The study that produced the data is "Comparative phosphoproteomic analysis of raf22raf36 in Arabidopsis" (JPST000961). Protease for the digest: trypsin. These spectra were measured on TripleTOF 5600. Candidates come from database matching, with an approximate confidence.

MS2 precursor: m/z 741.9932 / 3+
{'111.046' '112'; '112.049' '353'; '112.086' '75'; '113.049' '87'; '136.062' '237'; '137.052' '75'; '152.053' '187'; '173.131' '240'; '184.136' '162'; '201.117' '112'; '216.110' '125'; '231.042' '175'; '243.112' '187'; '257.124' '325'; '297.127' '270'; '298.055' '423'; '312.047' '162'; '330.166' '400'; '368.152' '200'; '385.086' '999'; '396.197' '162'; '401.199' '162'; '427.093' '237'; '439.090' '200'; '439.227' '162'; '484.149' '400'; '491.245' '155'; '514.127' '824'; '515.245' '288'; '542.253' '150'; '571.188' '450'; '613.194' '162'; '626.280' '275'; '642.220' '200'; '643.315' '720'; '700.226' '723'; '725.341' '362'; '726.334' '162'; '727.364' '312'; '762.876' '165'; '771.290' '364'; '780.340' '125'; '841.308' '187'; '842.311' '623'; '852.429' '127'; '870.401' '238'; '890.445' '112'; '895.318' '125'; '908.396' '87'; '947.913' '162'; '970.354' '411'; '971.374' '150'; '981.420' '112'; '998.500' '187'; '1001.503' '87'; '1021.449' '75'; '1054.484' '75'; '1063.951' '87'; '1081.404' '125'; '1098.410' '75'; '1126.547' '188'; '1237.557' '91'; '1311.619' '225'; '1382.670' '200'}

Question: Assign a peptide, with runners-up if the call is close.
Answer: SLEANQVQQQQGAAASVSC(+305.07), probability 0.90

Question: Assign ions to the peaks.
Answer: a2 173.131; int. QQ 257.124; b3 330.166; b4 401.199; y1 427.093; y2 514.127; b5 515.245; y3 613.194; b6-NH3 626.280; b6 643.315; y4 700.226; b7-NH3 725.341; y6 842.311; b8-H2O 852.429; y7-H2O 895.318; y8 970.354; b9 998.500; y9-NH3 1081.404; y9 1098.410; b10 1126.547; b11-NH3 1237.557; b12 1311.619; b13 1382.670

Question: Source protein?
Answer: Methyl-CpG-binding domain-containing protein 10 (MBD10, Q9XI36), residues 366 to 384; number of other genes with the same peptide: 2.

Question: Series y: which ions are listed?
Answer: y1, y2, y3, y4, y6, y8 and y9.

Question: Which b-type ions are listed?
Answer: b3, b4, b5, b6, b9, b10, b12 and b13.